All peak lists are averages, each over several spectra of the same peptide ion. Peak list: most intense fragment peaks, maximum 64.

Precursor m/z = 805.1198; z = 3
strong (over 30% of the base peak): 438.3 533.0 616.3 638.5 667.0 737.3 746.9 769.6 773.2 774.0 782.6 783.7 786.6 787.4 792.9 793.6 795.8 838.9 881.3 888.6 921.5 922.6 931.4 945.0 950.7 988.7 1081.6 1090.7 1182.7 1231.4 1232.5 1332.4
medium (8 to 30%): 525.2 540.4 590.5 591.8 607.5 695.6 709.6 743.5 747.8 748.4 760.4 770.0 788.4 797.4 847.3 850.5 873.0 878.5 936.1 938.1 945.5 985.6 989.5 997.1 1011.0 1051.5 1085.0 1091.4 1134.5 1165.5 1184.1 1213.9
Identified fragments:
438.3	y_4
525.2	y_5 +S
638.5	y_6 +I
737.3	y_7 +V
850.5	y_8 +I
921.5	y_9 +A
616.3	y_12++ +PNV
667.0	y_13++ +T
760.4	y_15++ +SV
881.3	y_17++ +NQ
540.4	b_5
1081.6	b_10
1182.7	b_11 +T
591.8	b_11++
746.9	b_14++ +PNV
782.6	b_15++ +A
838.9	b_16++ +I
888.6	b_17++ +V
945.0	b_18++ +I
988.7	b_19++ +S
1090.7	b_21++ +GF
607.5	y_12-H2O++
878.5	b_8-NH3
936.1	b_18-H2O++
1134.5	y_11 or b_22++
922.6	y_9 isotope
Putative peptide: LANQILNQSVTPNVAIVISGFSK (near certain)
Explained intensity: 47%; Bond coverage: 12 of 22; Protein: Transcription initiation factor TFIID subunit 11 (taf11, Q9US54)

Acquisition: Material from Schizosaccharomyces pombe was analysed. The fragments were produced by CID. Expect fragment mass errors of up to 0.5 m/z.